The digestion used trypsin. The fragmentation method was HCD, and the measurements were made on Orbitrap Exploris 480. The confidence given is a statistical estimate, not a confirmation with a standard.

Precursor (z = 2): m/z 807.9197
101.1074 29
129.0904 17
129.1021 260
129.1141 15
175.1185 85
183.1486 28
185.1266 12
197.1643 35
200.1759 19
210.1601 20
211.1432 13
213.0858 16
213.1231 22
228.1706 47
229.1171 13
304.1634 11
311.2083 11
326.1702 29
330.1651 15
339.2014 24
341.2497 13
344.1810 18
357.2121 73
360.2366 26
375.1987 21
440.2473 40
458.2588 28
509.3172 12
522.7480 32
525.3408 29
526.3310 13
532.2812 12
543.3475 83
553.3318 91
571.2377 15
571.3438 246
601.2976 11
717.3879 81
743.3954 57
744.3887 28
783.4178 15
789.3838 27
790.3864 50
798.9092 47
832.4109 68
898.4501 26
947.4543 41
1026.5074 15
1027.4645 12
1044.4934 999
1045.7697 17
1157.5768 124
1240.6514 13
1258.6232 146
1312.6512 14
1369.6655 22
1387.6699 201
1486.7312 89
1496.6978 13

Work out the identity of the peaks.
| m/z | ion |
|---|---|
| 175.1185 | y1 |
| 304.1634 | y2 |
| 375.1987 | y3 |
| 717.3879 | y6 |
| 832.4109 | y7 |
| 947.4543 | y8 |
| 1044.4934 | y9 |
| 522.7480 | y9^2 |
| 1157.5768 | y10 |
| 1258.6232 | y11 |
| 1387.6699 | y12 |
| 1486.7312 | y13 |
| 228.1706 | b2 |
| 357.2121 | b3 |
| 458.2588 | b4 |
| 571.3438 | b5 |
| 783.4178 | b7 |
| 898.4501 | b8 |
| 1026.5074 | b9 |
| 1240.6514 | b11 |
| 1027.4645 | y9-NH3 |
| 1369.6655 | y12-H2O |
| 210.1601 | b2-H2O |
| 211.1432 | b2-NH3 |
| 339.2014 | b3-H2O |
| 440.2473 | b4-H2O |
| 553.3318 | b5-H2O |
| 101.1074 | a1 |
| 200.1759 | a2 |
| 543.3475 | a5 |
| 798.9092 | parent-H2O^2 |
| 185.1266 | int(LA) |
| 213.0858 | int(PD) |
| 229.1171 | int(VE) |
| 326.1702 | int(LPD) |
| 330.1651 | int(VET) |
| 344.1810 | int(ETL) |
| 129.1141 | Imm-R |

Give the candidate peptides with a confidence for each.
* KVETLPDDQTLAER [very strong, 99%]

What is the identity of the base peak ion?
The peak at m/z 1044.4934 is assigned to y9, which represents the last 9 residues (PDDQTLAER), charge 1+.

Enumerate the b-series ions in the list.
b2, b3, b4, b5, b7, b8, b9 and b11.

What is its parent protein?
Arginine inducible NAD-dependent glutamate dehydrogenase (gdhB, Q1MA37, Rhizobium johnstonii), residues 1237 to 1250 (other genes whose proteins hold it: 10).